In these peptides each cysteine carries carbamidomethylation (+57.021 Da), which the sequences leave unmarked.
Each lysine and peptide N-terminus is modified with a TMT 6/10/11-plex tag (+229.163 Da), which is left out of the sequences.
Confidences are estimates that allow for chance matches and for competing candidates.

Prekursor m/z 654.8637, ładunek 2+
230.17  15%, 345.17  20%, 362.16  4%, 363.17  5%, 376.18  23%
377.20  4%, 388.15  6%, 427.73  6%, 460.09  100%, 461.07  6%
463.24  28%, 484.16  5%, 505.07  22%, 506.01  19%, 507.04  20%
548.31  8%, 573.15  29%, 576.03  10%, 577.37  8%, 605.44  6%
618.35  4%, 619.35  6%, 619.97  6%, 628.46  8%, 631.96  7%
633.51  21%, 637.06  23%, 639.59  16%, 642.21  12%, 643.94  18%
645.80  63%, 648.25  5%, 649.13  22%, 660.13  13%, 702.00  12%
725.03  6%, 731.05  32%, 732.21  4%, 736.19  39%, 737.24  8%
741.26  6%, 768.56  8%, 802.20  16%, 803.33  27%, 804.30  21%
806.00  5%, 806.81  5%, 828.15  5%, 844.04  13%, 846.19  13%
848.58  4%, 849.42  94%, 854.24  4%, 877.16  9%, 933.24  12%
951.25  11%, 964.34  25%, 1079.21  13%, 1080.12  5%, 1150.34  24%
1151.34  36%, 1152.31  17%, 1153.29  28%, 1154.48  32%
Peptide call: DDLSWSK
Est. probability: 99%
Alternative assignments: none found
PTMs: only the fixed ones
Chemical formula: C53[13C]8H95N11[15N]2O18
Bond coverage: 6 of 6
Protein's organism: Mus musculus
Order not shown by the fragments: none
Annotated peaks: b1 = 345.17 | y1 = 376.18 | y1 iso1 = 377.20 | b2 = 460.09 | b2 iso1 = 461.07 | y2 = 463.24 | b3 = 573.15 | b4-H2O = 642.21 | prec-H2O^2+ = 645.80 | y3 = 649.13 | b4 = 660.13 | y4 = 736.19 | y4 iso1 = 737.24 | b5-H2O = 828.15 | b5 = 846.19 | y5 = 849.42 | b6 = 933.24 | y6 = 964.34

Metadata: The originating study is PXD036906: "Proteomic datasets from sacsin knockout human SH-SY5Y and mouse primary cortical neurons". Source species: Mus musculus. Protease used: trypsin. For these spectra the fragmentation method was CID. The fragment scans are low resolution (about ±0.5 m/z).